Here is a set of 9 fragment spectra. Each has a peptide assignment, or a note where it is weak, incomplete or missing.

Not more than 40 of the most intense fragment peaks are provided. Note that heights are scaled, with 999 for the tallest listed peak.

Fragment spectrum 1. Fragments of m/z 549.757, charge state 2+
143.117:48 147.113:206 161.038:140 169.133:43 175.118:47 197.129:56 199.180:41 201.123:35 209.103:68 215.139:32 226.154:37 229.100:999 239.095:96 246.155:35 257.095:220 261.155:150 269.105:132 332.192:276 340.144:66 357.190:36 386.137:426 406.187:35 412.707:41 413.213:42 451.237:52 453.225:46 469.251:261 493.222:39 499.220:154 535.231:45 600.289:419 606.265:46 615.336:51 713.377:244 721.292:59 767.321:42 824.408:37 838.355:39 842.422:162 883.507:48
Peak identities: y1 = 147.113 | y2 = 261.155 | y3 = 332.192 | y4 = 469.251 | y5 = 600.289 | y6 = 713.377 | y6++ = 357.190 | y7 = 842.422 | b2 = 257.095 | b3 = 386.137 | b4 = 499.220 | b6 = 767.321 | b7 = 838.355 | y4-H2O = 451.237 | y7-H2O = 824.408 | y7-H2O++ = 412.707 | a2 = 229.100 | HA internal = 209.103 | MH internal = 269.105 | MHA internal = 340.144 | LMHA internal = 453.225 | y7-H2O++ isotope = 413.213
Rank 1: C(pyrocam)IELMHANK - more likely than not
Precursor neutral mass: 1097.499 Da

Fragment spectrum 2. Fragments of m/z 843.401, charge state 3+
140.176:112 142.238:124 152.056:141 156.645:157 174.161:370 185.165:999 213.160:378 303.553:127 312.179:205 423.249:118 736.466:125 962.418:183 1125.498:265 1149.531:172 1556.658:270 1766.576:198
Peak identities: y2 = 312.179 | y7 = 962.418 | y8 = 1125.498 | y12 = 1556.658 | b2 = 213.160 | a2 = 185.165
Rank 1: VIQSTVETLSTDQYAQC(cam)YQHR via the M+1 peak - highly likely
PTMs: carbamidomethylation on C17
Intensity explained: 58%
Precursor neutral mass: 2527.181 Da (M+1 peak)

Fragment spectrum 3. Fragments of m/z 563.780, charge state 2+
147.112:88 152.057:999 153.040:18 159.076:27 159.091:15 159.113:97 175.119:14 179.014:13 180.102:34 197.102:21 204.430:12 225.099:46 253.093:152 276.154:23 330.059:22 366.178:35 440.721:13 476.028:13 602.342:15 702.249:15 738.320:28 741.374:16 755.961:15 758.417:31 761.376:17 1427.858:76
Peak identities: y1 = 147.112 | y2 = 276.154 | y6 = 761.376 | b2 = 253.093 | b3 = 366.178 | b6 = 738.320 | a2 = 225.099 | immonium W = 159.091
Rank 1: (fo)-SHLWADIEK - about even; alternatively S(fo)HLWADIEK - about even
Precursor neutral mass: 1125.545 Da

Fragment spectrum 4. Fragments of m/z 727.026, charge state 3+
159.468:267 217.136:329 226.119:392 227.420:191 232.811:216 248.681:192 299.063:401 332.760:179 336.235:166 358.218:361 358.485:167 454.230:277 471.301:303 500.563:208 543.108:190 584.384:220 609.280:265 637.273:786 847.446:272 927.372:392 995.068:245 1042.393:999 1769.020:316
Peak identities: y7 = 927.372 | y8 = 1042.393 | b3 = 358.218 | b4 = 471.301 | b5 = 584.384 | a2 = 217.136 | PQLD internal = 454.230
Rank 1: MIIILPQLDVDEDTDEYR via the M+1 peak - highly likely
PTMs: none
Intensity explained: 39%
Precursor neutral mass: 2178.056 Da (M+1 peak)

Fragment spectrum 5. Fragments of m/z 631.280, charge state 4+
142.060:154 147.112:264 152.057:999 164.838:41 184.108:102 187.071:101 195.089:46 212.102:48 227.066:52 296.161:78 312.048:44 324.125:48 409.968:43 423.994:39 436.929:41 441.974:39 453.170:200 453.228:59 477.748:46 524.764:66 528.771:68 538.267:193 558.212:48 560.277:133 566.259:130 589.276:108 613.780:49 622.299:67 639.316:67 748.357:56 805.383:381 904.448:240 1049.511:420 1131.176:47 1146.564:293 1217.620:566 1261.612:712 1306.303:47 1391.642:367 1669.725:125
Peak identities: y1 = 147.112 | y10++ = 589.276 | y12 = 1391.642 | y14 = 1669.725 | b2 = 195.089 | b3 = 324.125 | b4 = 453.170 | b5 = 566.259
Rank 1: GHEELTGEDYN(deam)VEEEGDRAPFK - less likely
Precursor neutral mass: 2521.091 Da

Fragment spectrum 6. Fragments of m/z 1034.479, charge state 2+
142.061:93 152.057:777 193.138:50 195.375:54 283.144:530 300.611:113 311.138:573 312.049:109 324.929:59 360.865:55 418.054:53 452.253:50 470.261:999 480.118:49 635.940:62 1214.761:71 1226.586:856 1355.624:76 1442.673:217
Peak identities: y4 = 470.261 | y11 = 1226.586 | y12 = 1355.624 | y13 = 1442.673 | b2 = 311.138 | y4-H2O = 452.253 | a2 = 283.144
Rank 1: FYVSQSEPTAEQETPPEK via the M+1 peak - highly likely
PTMs: none
Intensity explained: 68%
Precursor neutral mass: 2066.943 Da (M+1 peak)

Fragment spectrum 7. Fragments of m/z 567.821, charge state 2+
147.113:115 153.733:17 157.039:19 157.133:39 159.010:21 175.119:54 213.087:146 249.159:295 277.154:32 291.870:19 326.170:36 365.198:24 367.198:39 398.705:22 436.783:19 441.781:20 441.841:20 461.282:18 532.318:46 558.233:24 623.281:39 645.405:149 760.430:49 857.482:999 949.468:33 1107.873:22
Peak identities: y1 = 147.113 | y4 = 461.282 | y5 = 532.318 | y6 = 645.405 | y7 = 760.430 | y8 = 857.482 | b2 = 277.154 | a2 = 249.159 | PD internal = 213.087 | LPD internal = 326.170
Rank 1: YLPDLATGRK via the M+1 peak - almost certain
PTMs: none
Intensity explained: 81%
Precursor neutral mass: 1133.627 Da (M+1 peak)

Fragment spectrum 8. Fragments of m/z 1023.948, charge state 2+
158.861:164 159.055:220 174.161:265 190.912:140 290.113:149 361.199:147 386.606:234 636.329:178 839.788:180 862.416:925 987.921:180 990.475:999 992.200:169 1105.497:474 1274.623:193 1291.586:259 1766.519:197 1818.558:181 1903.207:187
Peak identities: y2 = 361.199 | y4 = 636.329 | y6 = 862.416 | y8 = 990.475 | y9 = 1105.497 | y10 = 1291.586 | y15++ = 987.921
Rank 1: APFEM(ox)YWDGAPEFQWR via the M+1 peak - more likely than not; alternatively AP(ox)FEMYWDGAPEFQWR via the M+1 peak - less likely
Precursor neutral mass: 2045.881 Da (M+1 peak)

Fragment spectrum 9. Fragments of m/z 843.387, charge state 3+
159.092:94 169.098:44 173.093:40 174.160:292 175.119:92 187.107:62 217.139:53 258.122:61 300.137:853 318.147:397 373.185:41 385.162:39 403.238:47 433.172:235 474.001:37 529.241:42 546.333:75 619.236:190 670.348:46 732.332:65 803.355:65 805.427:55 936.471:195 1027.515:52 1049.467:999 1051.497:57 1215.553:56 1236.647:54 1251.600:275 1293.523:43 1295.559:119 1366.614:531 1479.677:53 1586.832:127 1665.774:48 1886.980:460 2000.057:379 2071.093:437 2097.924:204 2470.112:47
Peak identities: y1 = 175.119 | y4 = 546.333 | y6 = 805.427 | y7 = 936.471 | y8 = 1051.497 | y10 = 1295.559 | y11 = 1366.614 | y12 = 1479.677 | y14 = 1665.774 | y18 = 2097.924 | b2 = 187.107 | b3 = 318.147 | b10 = 1049.467 | b2-H2O = 169.098 | b3-H2O = 300.137 | b12-H2O = 1215.553 | PGYD internal = 433.172 | PGYDGE internal = 619.236
Rank 1: VSMIPGYDGEIADEDMC(cam)VK(cam)VSR - more likely than not
Precursor neutral mass: 2527.139 Da

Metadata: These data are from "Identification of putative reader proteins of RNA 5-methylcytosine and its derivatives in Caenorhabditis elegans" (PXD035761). Derived from Caenorhabditis elegans. RNA pulldown study to find proteins that read 5-methylcytosine (m5C) and its oxidised derivatives (hm5C, hm5Cm, f5C) in C. elegans. Biotinylated RNA baits carrying modified cytosines in single-strand, double-strand and loop contexts were incubated with whole-worm lysates from gravid adults, with beads-only and unmodified-C baits as controls, in biological triplicate. Whole-worm lysate pulldown with biotinylated modified RNA baits; TCEP reduction, iodoacetamide alkylation, Lys-C/trypsin digestion, C18 desalting; nano RP-LC (50 cm EASY-Spray C18, 4 h gradient) on Q Exactive, DDA top-15 HCD; MaxQuant, iBAQ. Proteins were subjected to digestion with trypsin. MS used: Q Exactive. These are deconvoluted peaks, so an ion of higher charge, the precursor included, can appear at its 1+ m/z.